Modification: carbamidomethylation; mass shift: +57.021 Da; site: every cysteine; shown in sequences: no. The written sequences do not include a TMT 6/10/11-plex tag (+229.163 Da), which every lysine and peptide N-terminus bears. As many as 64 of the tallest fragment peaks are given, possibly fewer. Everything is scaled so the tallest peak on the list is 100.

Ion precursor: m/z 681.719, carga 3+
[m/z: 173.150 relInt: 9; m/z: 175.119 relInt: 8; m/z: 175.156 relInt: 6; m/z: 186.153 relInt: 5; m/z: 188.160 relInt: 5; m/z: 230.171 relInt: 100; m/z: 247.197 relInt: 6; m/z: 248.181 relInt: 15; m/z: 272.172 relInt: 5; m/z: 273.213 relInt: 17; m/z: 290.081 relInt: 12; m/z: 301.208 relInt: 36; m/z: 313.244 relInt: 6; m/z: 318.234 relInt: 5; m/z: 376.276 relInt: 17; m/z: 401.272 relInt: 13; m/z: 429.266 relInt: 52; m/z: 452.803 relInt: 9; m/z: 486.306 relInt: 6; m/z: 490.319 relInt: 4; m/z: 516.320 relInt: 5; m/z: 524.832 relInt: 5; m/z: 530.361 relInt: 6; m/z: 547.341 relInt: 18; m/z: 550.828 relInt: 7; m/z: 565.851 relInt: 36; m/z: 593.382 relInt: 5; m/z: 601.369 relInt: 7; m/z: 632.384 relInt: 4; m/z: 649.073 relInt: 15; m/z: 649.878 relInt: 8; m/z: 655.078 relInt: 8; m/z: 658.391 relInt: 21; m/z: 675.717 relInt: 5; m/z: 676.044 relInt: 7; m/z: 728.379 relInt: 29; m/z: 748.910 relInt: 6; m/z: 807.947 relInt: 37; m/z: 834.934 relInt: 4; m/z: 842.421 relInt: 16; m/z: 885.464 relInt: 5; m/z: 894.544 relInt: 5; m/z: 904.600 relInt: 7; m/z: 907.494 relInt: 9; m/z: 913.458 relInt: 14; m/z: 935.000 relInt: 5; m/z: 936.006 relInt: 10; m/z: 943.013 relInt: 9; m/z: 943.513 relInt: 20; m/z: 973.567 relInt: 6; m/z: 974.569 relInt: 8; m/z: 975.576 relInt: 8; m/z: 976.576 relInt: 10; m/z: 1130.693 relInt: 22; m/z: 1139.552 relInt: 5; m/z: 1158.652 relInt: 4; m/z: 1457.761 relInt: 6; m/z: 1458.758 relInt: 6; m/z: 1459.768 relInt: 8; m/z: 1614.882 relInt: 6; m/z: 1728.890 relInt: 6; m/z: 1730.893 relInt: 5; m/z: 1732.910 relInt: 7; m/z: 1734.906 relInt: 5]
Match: AQPSDNAPEKGNK (0.99)
Chemical formula: C79[13C]12H150N21[15N]3O28
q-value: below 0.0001
From protein: Myc box-dependent-interacting protein 1 (Bin1, O08539)
Protein positions: 283-295
Organism: Mus musculus
Measured neutral mass: 2042.135 Da
Stretches of unproven order: P3-D5, P8-E9
Fragment ions:
y(1) 376.276
y(2) 490.319
y(3) 547.341
y(4) 904.600
y(4)++ 452.803
y(6) 1130.693
y(6)++ 565.851
y(7)++ 601.369
y(8)++ 658.391
y(11) 1614.882
y(11)++ 807.947
b(1) 301.208
b(2) 429.266
b(5) 728.379
b(6) 842.421
b(7) 913.458
b(9) 1139.552
b(10)++ 748.910
y(8)-NH3++ 649.878
a(1) 273.213
a(2) 401.272
a(7) 885.464
parent-H2O+++ 675.717
parent-NH3+++ 676.044
intact tag 230.171

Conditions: Organism of origin: Mus musculus. Recorded for this sample: strain: mouse embryonic fibroblasts; material: cells; medium: 25 mM glucose medium; extract: Fe-NTA phosphopeptide enrichment; mixed genotypes: IRE1 knockout and IRE1 knockout with IRE1-HA re-expression. For digestion, trypsin was used. The peptide ions were fragmented by HCD; the mass spectrometer was Orbitrap Fusion Lumos.